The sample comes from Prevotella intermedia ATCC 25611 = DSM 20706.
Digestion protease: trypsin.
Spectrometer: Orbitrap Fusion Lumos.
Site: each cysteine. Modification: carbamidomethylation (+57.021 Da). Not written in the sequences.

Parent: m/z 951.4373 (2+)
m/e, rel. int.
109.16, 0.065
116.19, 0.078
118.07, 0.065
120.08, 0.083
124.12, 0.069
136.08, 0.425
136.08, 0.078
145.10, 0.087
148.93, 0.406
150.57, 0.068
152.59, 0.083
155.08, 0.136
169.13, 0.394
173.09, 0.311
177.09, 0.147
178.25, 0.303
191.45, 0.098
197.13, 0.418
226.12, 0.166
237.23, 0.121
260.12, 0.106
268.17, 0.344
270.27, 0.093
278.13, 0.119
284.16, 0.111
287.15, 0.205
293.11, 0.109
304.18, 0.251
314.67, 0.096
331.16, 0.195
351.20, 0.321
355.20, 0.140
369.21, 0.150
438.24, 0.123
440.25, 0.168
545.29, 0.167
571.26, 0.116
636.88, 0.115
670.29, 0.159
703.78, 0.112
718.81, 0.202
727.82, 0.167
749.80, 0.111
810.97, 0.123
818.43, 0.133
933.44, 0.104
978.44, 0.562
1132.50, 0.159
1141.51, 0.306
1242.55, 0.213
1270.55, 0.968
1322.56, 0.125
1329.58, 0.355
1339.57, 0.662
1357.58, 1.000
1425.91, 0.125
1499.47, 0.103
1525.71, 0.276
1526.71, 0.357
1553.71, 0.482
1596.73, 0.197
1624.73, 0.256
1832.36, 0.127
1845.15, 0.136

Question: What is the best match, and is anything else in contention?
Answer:
  FRPNEGNYYESPVATAS 0.99

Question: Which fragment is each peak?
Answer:
177.09,y2
278.13,y3
545.29,y6
304.18,b2
978.44,b8
1141.51,b9
571.26,b9++
1270.55,b10
1357.58,b11
727.82,b12++
1553.71,b13
1624.73,b14
260.12,y3-H2O
331.16,y4-H2O
287.15,b2-NH3
1339.57,b11-H2O
670.29,b11-H2O++
718.81,b12-H2O++
1242.55,a10
1329.58,a11
1525.71,a13
145.10,AT-CO internal
155.08,AT-H2O internal
169.13,PV-CO internal
173.09,AT internal
197.13,PV internal
268.17,PVA internal
284.16,SPV internal
293.11,YE internal
355.20,SPVA internal
369.21,PVAT internal
440.25,PVATA internal
120.08,imm. F
136.08,imm. Y
1526.71,a13 M+1

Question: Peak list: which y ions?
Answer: y2, y3 and y6.

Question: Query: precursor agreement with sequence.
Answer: m/z (calc) = 951.4369; error = +0.5 ppm.